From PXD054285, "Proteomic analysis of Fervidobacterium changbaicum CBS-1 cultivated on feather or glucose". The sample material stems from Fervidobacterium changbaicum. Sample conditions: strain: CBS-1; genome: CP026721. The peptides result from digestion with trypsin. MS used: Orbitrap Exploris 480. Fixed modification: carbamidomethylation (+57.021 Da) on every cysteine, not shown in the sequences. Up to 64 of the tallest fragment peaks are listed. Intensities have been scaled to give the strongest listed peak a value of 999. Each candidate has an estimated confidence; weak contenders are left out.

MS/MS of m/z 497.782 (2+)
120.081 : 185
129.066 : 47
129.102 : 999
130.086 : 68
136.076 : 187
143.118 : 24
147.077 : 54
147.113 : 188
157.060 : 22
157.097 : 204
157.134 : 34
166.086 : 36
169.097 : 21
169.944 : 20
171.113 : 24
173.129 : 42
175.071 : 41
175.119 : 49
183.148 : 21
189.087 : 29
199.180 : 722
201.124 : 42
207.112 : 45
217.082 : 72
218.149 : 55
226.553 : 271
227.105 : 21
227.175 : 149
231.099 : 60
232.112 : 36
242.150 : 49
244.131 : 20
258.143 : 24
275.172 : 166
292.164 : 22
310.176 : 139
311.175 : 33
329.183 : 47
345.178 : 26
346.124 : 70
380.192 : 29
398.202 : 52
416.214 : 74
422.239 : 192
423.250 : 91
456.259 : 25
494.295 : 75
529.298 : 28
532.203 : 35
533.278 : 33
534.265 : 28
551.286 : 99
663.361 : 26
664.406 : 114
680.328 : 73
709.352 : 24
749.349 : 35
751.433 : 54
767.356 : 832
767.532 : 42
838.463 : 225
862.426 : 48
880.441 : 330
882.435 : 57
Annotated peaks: 129.102 -> a2, 838.463 -> y8, 157.097 -> b2, 147.113 -> y1, 136.076 -> imm Y, 310.176 -> y2, 664.406 -> y6, 494.295 -> y4, 130.086 -> y1-NH3, 751.433 -> y7, 242.150 -> internal GIA, 329.183 -> internal SGIA, 345.178 -> internal SSGI, 258.143 -> internal SGI, 292.164 -> y2-H2O, 244.131 -> b3
ID: GVSSGIAIYK (99%)
Modifications: none
Calculated monoisotopic mass: 993.5495 Da
Bonds covered: 6 of 9
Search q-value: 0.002
Protein: Coenzyme A biosynthesis bifunctional protein CoaBC (coaBC, A0AAE5XBG9)
Protein's organism: Fervidobacterium changbaicum
Stretches of unproven order: G1-V2, G5-I6, A7-I8